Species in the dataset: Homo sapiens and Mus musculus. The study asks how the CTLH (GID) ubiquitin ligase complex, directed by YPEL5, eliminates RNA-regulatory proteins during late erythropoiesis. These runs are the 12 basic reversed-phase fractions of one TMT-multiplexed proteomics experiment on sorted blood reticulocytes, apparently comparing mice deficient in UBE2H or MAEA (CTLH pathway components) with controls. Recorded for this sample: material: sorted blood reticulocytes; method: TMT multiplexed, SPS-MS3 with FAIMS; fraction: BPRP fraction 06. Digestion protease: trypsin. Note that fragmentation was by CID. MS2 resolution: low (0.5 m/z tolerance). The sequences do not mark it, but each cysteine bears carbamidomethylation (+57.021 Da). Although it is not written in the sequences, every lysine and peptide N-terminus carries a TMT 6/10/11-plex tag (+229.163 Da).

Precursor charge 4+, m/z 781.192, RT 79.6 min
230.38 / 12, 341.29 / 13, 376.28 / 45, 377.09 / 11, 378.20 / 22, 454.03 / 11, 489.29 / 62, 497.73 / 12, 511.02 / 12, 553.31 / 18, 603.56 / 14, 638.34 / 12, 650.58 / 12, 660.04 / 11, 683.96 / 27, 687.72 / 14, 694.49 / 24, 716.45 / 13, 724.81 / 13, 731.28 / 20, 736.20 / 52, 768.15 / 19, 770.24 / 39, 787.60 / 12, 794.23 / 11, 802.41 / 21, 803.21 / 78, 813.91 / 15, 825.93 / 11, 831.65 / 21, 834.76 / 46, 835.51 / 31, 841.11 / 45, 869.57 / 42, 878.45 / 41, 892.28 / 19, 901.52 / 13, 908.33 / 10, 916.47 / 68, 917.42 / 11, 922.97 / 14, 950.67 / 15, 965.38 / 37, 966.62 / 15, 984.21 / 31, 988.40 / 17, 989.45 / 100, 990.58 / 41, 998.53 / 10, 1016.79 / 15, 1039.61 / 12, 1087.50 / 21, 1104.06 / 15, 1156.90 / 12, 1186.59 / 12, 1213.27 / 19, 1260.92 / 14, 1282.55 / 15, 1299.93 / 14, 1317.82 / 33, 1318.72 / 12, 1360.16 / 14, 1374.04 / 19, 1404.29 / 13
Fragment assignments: 376.28 (y1) | 489.29 (y2) | 511.02 (b6(2+)) | 650.58 (b15(3+)) | 716.45 (y4) | 736.20 (b17(3+)) | 803.21 (y5) | 841.11 (b20(3+)) | 878.45 (b21(3+) or a5) | 901.52 (y14(2+)) | 916.47 (y6) | 917.42 (y6 M+1) | 950.67 (y15(2+)) | 1039.61 (b16(2+)) | 1104.06 (b17(2+)) | 1260.92 (b20(2+)) | 1299.93 (y21(2+)) | 1374.04 (b22(2+))
Suggested sequence: FFRPENTTVSTRPSVEQLSNLIK - 99%
Modified residues: only the fixed ones; Intensity explained: 36%; Cleavages seen: 12 of 22; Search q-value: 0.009; Protein: Trafficking protein particle complex 8 (Trappc8, A0A286YCX6); Protein's organism: Mus musculus; Neutral mass: 3120.739 Da